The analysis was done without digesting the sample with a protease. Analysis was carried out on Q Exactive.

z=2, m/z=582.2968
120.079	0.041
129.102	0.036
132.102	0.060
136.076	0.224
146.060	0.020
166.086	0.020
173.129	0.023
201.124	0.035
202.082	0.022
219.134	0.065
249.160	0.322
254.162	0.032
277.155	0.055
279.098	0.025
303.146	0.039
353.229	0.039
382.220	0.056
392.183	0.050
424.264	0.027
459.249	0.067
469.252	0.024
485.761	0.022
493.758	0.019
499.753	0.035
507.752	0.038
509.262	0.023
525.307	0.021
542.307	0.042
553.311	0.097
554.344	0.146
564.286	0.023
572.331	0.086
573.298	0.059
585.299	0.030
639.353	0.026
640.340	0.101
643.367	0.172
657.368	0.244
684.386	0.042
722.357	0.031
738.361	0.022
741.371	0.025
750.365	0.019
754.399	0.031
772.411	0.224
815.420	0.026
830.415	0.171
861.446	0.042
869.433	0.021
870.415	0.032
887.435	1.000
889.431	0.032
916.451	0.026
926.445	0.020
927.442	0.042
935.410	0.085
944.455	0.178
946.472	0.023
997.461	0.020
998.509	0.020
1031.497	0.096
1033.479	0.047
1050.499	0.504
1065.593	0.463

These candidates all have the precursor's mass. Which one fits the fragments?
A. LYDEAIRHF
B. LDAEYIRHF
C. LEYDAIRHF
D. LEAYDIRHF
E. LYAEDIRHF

Answer A: LYDEAIRHF.

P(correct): 0.99
Peak identities: y1 (166.086), y2 (303.146), y3 (459.249), y4 (572.331), y5 (643.367), y6 (772.411), y7 (887.435), y8 (1050.499), b2 (277.155), b3 (392.183), b7 (861.446), b8 (998.509), b8++ (499.753), y6-H2O (754.399), y7-H2O (869.433), y7-NH3 (870.415), y8-NH3 (1033.479), a2 (249.160), prec-H2O++ (573.298), int YD (279.098), imm F (120.079), imm Y (136.076)